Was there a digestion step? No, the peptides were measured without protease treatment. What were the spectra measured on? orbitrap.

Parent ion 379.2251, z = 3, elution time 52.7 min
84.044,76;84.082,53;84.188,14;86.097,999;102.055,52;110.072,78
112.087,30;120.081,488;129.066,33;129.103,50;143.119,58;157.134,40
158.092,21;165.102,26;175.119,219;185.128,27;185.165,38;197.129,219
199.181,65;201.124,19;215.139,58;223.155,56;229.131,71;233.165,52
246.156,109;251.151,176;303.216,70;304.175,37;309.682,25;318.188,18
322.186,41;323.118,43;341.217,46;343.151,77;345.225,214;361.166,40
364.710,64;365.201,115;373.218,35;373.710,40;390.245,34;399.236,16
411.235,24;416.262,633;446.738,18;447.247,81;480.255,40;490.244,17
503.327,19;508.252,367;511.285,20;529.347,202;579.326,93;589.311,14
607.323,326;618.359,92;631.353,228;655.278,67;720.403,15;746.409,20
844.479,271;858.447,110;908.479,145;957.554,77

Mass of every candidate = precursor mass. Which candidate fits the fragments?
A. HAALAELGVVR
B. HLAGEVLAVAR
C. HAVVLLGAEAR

HLAGEVLAVAR, option B.

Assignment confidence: 0.99
Annotation:
E-H2O immonium 84.04
L/I immonium 86.10
E immonium 102.06
H immonium 110.07
R-NH3 immonium 112.09
internal AG 129.07
internal LA-CO 157.13
y1-NH3 158.09
y1 175.12
internal LA 185.13
a2 223.16
y2-NH3 229.13
y2 246.16
b2 251.15
b3-H2O 304.18
b3 322.19
y3 345.23
p-H2O^3+ 373.22
y4-NH3 399.24
y4 416.26
a5 480.26
b5-H2O 490.24
b5 508.25
y5 529.35
a6 579.33
b6-H2O 589.31
b6 607.32
b7 720.40